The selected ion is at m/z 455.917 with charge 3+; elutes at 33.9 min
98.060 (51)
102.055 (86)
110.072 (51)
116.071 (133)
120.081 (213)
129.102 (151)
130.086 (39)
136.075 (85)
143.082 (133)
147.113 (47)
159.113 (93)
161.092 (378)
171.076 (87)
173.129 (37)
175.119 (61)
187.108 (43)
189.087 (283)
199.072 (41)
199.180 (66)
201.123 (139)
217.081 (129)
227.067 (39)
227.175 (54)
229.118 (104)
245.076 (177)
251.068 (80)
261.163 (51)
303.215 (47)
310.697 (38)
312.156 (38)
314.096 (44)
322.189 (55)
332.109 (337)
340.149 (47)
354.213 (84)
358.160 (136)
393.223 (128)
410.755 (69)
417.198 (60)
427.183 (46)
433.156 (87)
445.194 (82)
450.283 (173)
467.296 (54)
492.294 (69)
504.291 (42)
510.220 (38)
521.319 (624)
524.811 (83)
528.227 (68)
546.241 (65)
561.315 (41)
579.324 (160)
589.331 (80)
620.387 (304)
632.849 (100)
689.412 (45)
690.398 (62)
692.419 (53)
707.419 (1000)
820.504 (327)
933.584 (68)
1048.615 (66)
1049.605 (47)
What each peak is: 102.055 is imm E | 120.081 is imm F | 129.102 is y(1)-H2O+ | 130.086 is y(1)-NH3+ | 147.113 is y(1)+ | 159.113 is int. SV-CO | 161.092 is a(2)+ | 171.076 is b(2)-H2O+ | 173.129 is int. LS-CO | 187.108 is int. SV | 189.087 is b(2)+ | 199.072 is int. SE-H2O | 199.180 is int. LL-CO | 201.123 is int. LS | 217.081 is int. SE | 227.067 is int. ED-H2O | 227.175 is int. LL | 229.118 is int. DL | 245.076 is int. ED | 261.163 is y(4)++ | 303.215 is y(2)+ | 310.697 is y(5)++ | 314.096 is int. SED-H2O | 332.109 is int. SED | 340.149 is int. EDL-H2O | 354.213 is y(6)++ | 358.160 is int. EDL | 393.223 is y(10)+++ | 410.755 is y(7)++ | 433.156 is b(4)+ | 445.194 is int. SEDL | 450.283 is y(3)+ | 467.296 is y(8)++ | 504.291 is y(4)-NH3+ | 521.319 is y(4)+ | 524.811 is y(9)++ | 528.227 is b(5)-H2O+ | 546.241 is b(5)+ | 589.331 is y(10)++ | 620.387 is y(5)+ | 632.849 is y(11)++ | 689.412 is y(6)-H2O+ | 690.398 is y(6)-NH3+ | 707.419 is y(6)+ | 820.504 is y(7)+ | 933.584 is y(8)+ | 1048.615 is y(9)+
Interpretation: TSEDLLSVAFRK 99%
Molecular formula: C60H100N16O20; Bonds covered: 11 of 11; From protein: EF-hand domain-containing protein (pdam_00003990, A0A3M6TE70); Precursor neutral mass: 1364.729 Da; Order not fixed by the main ion series: none

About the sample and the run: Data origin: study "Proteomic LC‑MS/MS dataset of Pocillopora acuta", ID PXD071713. The sample was taken from Pocillopora acuta. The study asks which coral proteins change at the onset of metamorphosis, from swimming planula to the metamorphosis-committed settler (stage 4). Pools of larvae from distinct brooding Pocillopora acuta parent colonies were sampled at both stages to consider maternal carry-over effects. Sample conditions: material: whole larvae (pool of 10); time: planula larva. Proteins were cut into peptides with trypsin. The mass spectrometer used was Q Exactive HF, with HCD as the fragmentation method.